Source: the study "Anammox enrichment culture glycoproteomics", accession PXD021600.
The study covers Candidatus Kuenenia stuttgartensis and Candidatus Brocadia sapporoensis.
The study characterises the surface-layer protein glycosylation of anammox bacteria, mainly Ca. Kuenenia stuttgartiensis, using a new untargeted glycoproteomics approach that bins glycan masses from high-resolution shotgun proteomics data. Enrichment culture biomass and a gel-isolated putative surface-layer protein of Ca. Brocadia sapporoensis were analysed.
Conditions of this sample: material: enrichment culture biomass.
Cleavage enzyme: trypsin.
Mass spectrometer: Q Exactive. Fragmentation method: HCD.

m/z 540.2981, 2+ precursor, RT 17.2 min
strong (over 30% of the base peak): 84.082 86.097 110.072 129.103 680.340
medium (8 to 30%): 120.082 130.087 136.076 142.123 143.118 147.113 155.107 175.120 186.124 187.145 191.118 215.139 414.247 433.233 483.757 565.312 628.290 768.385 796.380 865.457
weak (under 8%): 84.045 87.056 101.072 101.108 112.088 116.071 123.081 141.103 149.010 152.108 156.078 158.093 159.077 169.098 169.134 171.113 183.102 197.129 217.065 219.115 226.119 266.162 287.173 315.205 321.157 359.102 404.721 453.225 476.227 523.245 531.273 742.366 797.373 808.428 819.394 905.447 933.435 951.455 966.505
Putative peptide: LTGKDGGLYR
Confidence in the match: 0.99
Modified residues: none
Molecular formula: C47H78N14O15
Explained intensity: 44%
Backbone bonds with an ion: 6 of 9
Source protein: Hydrazine synthase subunit alpha (kuste2861, Q1Q0T2)
Location: 356-365
Species: Kuenenia stuttgartiensis
Observed mass: 1078.582 Da
Assignments:
84.08: imm K-NH3
86.10: imm L/I
101.11: imm K
112.09: imm R-NH3
136.08: imm Y
158.09: y1-NH3
175.12: y1
187.15: a2
197.13: b2-H2O
215.14: b2
287.17: int TGK
321.16: y2-NH3
404.72: y7++
433.23: y8++
483.76: y9++
565.31: y5
680.34: y6
808.43: y7
865.46: y8
966.51: y9